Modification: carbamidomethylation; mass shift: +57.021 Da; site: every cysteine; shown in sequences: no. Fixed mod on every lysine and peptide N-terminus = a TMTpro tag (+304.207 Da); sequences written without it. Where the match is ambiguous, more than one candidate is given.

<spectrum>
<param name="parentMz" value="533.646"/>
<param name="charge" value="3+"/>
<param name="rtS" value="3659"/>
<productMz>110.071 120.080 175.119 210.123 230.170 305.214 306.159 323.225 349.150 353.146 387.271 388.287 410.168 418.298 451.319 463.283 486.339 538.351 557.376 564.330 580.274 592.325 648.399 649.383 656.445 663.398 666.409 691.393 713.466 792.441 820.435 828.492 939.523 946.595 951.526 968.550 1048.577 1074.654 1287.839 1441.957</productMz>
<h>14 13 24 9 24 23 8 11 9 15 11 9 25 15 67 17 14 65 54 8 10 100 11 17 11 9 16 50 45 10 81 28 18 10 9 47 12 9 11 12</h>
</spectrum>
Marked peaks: 451.319 y1; 538.351 y2; 666.409 y3; 463.283 b2; 592.325 b3; 691.393 b4; 820.435 b5; 648.399 y3-H2O; 649.383 y3-NH3; 564.330 a3; 663.398 a4; 792.441 a5; 305.214 tag ion
Potential peptides: {"SAEVELQSK": "very high, 99%"}
Chemical formula: C57[13C]14H121N13[15N]4O23
Monoisotopic mass: 1597.9172 Da
Matched intensity: 50%
Bond coverage: 7 of 8
Observed mass: 1597.916 Da

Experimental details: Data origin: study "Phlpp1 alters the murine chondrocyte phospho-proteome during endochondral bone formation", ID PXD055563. The sample under study is from Mus musculus. Experimental condition: material: chondrocytes; extract: total protein (unenriched); fraction: 10. Proteolytic enzyme: trypsin. Acquired on Orbitrap Fusion Lumos.